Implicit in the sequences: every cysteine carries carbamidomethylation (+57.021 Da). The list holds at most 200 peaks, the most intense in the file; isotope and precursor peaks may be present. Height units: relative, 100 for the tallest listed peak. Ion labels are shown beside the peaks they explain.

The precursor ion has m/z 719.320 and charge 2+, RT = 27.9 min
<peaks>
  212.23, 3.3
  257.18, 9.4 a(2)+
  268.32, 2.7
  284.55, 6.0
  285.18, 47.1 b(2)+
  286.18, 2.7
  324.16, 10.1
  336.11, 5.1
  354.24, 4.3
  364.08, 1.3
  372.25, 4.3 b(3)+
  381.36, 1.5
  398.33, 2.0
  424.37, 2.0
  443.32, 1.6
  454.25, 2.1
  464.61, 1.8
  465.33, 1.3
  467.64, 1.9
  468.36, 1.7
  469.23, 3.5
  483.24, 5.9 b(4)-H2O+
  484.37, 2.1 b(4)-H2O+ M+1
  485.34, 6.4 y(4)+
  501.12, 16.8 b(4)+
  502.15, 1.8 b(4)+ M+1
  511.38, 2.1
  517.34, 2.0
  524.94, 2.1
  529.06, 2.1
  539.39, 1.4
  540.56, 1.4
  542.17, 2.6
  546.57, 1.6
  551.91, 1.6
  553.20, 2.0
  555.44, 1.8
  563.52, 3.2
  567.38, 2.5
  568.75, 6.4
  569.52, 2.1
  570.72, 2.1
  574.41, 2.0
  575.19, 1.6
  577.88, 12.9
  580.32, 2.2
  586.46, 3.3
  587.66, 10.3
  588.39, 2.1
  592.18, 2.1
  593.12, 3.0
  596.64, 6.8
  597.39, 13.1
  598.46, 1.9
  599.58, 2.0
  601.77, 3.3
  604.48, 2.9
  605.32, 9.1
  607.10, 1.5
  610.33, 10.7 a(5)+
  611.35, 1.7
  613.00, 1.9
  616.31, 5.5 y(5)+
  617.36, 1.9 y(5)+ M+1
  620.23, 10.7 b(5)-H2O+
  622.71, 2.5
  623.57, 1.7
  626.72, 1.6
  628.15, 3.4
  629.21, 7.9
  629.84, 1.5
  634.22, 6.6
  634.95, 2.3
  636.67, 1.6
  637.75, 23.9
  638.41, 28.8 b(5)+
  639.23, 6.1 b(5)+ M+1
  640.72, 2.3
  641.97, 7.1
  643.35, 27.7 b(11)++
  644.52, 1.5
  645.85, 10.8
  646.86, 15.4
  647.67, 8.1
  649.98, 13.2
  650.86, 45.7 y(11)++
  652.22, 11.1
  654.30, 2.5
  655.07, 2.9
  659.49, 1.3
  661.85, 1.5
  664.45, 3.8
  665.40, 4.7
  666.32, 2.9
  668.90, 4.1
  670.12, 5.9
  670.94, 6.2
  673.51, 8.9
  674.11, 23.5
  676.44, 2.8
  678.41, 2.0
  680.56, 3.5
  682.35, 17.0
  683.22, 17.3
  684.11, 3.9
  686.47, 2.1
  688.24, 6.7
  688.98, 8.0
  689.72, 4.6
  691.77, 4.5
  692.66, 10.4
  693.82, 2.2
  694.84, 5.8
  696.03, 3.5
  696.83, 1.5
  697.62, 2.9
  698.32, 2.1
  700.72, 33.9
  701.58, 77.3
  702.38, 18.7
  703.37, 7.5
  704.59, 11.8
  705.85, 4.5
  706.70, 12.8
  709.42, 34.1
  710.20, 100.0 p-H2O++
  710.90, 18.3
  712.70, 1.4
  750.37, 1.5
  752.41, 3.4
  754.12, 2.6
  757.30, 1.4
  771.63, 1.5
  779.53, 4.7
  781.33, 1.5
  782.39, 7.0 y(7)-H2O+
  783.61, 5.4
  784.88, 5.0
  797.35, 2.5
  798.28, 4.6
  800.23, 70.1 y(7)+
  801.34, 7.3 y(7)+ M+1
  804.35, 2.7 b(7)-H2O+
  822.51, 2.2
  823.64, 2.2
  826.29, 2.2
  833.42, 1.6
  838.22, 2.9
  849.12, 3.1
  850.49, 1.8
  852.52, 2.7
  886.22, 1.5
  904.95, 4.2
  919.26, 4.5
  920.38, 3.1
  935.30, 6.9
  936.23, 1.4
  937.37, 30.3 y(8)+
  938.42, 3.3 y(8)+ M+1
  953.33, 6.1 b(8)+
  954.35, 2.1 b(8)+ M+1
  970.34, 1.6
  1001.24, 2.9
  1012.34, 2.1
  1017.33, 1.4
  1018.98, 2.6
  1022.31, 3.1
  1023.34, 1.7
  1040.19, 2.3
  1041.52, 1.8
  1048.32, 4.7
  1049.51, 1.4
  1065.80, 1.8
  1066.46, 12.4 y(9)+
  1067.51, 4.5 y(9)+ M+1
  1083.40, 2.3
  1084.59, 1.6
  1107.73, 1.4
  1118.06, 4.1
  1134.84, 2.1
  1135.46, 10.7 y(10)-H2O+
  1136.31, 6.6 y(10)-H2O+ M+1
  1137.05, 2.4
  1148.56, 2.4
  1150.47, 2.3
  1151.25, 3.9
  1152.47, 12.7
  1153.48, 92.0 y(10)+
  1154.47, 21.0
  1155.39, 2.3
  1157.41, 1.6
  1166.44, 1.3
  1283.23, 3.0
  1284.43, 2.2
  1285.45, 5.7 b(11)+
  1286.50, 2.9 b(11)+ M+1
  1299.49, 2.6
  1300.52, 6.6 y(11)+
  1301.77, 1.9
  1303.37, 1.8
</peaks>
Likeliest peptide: HFSEHPSMSNMK[+6.0201] (confidence 99%)
Mods: a heavy SILAC label on K12
Chemical formula: C54[13C]6H90N18O19S2
Monoisotopic mass: 1436.6272 Da
Intensity explained: 41%
Protein: 17S U2 SnRNP complex component HTATSF1 (Htatsf1, Q8BGC0)
Residues: 402-413
Order taken from the database: P6-S7, S9-M11

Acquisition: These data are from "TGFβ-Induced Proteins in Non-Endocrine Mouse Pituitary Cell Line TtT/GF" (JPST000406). The sample is from Mus musculus. Protease: trypsin. The measurements were made on LTQ Orbitrap. Fragments were measured at unit resolution, so match them within 0.5 m/z.